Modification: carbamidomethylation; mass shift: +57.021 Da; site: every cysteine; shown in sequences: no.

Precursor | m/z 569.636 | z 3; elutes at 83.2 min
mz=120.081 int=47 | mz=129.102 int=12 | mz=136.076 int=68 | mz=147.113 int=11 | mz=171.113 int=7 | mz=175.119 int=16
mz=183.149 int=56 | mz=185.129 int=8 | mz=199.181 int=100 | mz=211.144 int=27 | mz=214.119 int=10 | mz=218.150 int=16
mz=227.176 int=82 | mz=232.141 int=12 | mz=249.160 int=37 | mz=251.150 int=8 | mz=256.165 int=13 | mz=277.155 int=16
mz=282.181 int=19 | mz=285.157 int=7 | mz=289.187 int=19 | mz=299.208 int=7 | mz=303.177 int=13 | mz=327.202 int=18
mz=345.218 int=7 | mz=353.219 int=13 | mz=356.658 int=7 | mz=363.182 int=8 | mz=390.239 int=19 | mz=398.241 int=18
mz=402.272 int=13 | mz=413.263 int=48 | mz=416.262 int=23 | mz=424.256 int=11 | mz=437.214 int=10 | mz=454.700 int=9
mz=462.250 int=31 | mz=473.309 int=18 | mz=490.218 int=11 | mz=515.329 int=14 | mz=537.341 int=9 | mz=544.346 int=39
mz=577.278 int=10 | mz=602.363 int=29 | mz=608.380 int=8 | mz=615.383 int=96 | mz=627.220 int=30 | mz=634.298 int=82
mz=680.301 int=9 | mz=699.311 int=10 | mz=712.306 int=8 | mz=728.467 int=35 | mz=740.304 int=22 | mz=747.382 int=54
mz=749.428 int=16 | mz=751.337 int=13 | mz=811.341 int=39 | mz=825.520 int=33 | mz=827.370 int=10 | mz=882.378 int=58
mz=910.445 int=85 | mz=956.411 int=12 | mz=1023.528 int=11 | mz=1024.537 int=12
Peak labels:
147.113	y1 +K
218.150	y2 +A
289.187	y3 +A
402.272	y4 +L
473.309	y5 +A
544.346	y6 +A
615.383	y7 +A
728.467	y8 +L
825.520	y9 +P
413.263	y9²⁺
627.220	b5
740.304	b6 +I
811.341	b7 +A
882.378	b8 +A
490.218	b9²⁺ +P
129.102	y1-H2O
712.306	a6
214.119	internal AAA
256.165	internal IAA
282.181	internal APL
327.202	internal LAAA
353.219	internal IAAP
424.256	internal PLAAA
537.341	internal PLAAAL
Candidate: MNEHDIAAPLAAALAAK (99%)
Monoisotopic mass: 1705.8821 Da
Matched intensity: 37%
Backbone bonds with an ion: 12 of 16
Protein match: DEAD/DEAH box helicase domain protein (Pden_4366, A1BA86)
Protein positions: 11-27
Further peaks fit a co-eluting peptide: HLGEFDQEFSVLAGR [z=3] - y1 175.119, y2 232.141, b2 251.150, y3 303.177, y4 416.262, b4 437.214, y5 515.329, y6 602.363, b6 699.311, y7 749.428, b7 827.370, b8 956.411

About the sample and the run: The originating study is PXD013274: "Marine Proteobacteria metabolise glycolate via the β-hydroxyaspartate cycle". The sample analysed here came from Paracoccus denitrificans PD1222. Sample details: strain: PD1222; material: cells; time: mid-exponential phase; extract: SDS lysate, tryptic peptides (SP3). The protein sample was treated with trypsin for digestion. Spectra from Q Exactive.